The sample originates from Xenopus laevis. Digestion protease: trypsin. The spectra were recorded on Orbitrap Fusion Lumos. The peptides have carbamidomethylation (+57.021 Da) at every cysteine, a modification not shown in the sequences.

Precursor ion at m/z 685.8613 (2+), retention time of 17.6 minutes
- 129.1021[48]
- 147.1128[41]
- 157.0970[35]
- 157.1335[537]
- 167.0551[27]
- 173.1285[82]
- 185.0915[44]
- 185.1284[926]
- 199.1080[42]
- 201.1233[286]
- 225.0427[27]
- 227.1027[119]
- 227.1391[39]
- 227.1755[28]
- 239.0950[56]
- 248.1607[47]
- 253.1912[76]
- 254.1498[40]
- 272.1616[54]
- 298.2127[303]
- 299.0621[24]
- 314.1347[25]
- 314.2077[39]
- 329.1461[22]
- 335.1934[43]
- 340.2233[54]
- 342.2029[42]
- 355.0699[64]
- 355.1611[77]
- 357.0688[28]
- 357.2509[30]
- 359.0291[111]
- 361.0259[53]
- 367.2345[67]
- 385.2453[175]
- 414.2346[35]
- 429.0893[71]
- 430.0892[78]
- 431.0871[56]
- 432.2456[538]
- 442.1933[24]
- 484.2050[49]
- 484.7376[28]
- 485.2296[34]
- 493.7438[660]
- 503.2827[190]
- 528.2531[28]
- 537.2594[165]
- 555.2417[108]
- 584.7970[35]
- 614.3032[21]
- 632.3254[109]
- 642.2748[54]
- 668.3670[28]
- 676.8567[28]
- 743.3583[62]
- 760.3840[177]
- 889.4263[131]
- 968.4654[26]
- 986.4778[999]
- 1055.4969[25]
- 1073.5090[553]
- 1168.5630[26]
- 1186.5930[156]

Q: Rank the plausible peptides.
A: ALLSPEQEAPSTK (almost certain)

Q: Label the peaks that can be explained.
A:
* 129.1021 = y1-H2O
* 147.1128 = y1
* 157.0970 = SP-CO internal
* 157.1335 = a2
* 173.1285 = LS-CO internal
* 185.0915 = SP internal
* 185.1284 = b2
* 199.1080 = PE-CO internal
* 201.1233 = LS internal
* 227.1027 = PE internal
* 227.1755 = LL internal
* 248.1607 = y2
* 298.2127 = b3
* 314.1347 = SPE internal
* 314.2077 = LLS internal
* 329.1461 = QEA internal
* 335.1934 = y3
* 355.1611 = PEQ internal
* 357.2509 = a4
* 367.2345 = b4-H2O
* 385.2453 = b4
* 414.2346 = y4-H2O
* 432.2456 = y4
* 442.1933 = SPEQ internal
* 484.2050 = PEQE internal
* 484.7376 = y9-H2O++
* 485.2296 = y9-NH3++
* 493.7438 = y9++
* 503.2827 = y5
* 528.2531 = y10-H2O++
* 537.2594 = y10++
* 555.2417 = PEQEA internal
* 584.7970 = y11-H2O++
* 632.3254 = y6
* 676.8567 = parent-H2O++
* 743.3583 = y7-NH3
* 760.3840 = y7
* 889.4263 = y8
* 968.4654 = y9-H2O
* 986.4778 = y9
* 1055.4969 = y10-H2O
* 1073.5090 = y10
* 1186.5930 = y11